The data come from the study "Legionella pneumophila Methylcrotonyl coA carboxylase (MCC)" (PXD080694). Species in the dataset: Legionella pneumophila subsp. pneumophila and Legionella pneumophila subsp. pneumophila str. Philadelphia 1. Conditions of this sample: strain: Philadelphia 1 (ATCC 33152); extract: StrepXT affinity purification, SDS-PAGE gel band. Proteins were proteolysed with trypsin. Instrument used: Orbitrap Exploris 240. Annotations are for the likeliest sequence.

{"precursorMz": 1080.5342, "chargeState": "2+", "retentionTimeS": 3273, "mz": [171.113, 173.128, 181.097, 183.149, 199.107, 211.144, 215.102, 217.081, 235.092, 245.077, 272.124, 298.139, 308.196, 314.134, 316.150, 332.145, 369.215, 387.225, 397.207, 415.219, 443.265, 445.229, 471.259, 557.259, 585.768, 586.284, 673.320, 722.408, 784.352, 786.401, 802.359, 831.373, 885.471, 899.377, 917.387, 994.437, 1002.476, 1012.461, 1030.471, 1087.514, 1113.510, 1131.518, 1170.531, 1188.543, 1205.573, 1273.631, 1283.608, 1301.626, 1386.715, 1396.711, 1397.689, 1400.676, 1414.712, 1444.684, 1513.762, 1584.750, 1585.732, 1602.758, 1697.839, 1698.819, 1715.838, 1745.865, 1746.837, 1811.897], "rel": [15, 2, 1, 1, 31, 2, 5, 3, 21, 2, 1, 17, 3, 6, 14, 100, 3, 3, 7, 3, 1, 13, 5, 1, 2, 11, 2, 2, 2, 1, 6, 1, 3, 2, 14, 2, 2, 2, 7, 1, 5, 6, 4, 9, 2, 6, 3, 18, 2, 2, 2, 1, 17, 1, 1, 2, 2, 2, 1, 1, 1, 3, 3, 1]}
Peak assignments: int GI = 171.113, int PT-H2O = 181.097, int PL-CO = 183.149, int PT = 199.107, int PL = 211.144, b2 = 215.102, y2-H2O = 217.081, y2 = 235.092, int ED = 245.077, b3-H2O = 298.139, int PPL = 308.196, y3-H2O = 314.134, b3 = 316.150, y3 = 332.145, a4 = 387.225, b4-H2O = 397.207, b4 = 415.219, y4 = 445.229, int PPLY = 471.259, int PPLYD = 586.284, int PPLYDS = 673.320, b7 = 722.408, b8 = 885.471, b13 = 1444.684, b15-H2O = 1584.750, b15 = 1602.758, b16-H2O = 1697.839, b16 = 1715.838
Candidate: VDTVPPLYDSEDLTGIIPTD
Reliability: 99%
Modifications: none
Formula: C96H150N20O36
Monoisotopic mass: 2159.0522 Da
Precursor error: +0.8 ppm
Share of listed intensity explained: 67%
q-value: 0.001
From protein: Propionyl CoA carboxylase beta subunit (lpg1827, Q5ZUH1)
Measured neutral mass: 2159.054 Da
Specificity: one end was not made by the enzyme
Order taken from the database: V1-D2, P5-L7, D9-L13, T14-G15, T19-D20